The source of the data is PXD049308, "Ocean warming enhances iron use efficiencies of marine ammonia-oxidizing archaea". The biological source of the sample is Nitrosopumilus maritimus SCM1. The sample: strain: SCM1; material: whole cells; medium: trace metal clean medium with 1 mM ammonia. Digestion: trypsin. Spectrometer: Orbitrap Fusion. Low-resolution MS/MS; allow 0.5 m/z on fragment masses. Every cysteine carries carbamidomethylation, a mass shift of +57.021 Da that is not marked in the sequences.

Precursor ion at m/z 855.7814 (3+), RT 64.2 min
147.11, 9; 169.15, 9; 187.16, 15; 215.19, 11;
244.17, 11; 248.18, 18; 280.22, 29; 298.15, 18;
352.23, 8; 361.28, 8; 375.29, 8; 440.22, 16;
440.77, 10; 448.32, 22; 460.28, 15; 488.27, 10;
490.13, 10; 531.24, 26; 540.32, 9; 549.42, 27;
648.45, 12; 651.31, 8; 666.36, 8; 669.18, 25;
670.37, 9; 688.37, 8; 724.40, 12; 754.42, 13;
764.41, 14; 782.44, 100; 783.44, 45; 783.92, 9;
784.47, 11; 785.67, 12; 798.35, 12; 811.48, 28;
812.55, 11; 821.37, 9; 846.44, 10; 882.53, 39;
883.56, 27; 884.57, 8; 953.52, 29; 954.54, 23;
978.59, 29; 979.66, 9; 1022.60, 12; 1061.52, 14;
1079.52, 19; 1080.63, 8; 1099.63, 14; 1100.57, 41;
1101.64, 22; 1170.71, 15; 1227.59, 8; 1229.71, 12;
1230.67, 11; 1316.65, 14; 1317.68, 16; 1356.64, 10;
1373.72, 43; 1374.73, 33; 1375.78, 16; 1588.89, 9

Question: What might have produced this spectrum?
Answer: THLMDALPVTLGSEFAAYVTSITK
Probability: 98%
Alternatives: none

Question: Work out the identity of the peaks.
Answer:
mz,ion
782.44,b7
783.44,b7 isotope
1373.72,y13
1100.57,y10
882.53,y8
1374.73,y13 isotope
953.52,y9
978.59,b9
811.48,y7
883.56,y8 isotope
549.42,y5
669.18,b13++ or b6
448.32,y4
1101.64,y10 isotope
1079.52,b10
248.18,y2
440.22,b8++
1316.65,y12
764.41,b7-H2O
1061.52,b10-H2O
754.42,a7
724.40,b14-H2O++
648.45,y6
1229.71,y11
812.55,y7 isotope
540.32,b10++
979.66,b9 isotope
147.11,y1
651.31,b6-H2O
352.23,b3
1080.63,b10 isotope
361.28,y3

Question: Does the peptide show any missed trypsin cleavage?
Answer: Missed cleavages: none.

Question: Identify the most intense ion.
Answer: It is b7 at m/z 782.44: the first 7 residues (THLMDAL), charge 1+.

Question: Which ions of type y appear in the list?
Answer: y1, y2, y3, y4, y5, y6, y7, y8, y9, y10, y11, y12 and y13.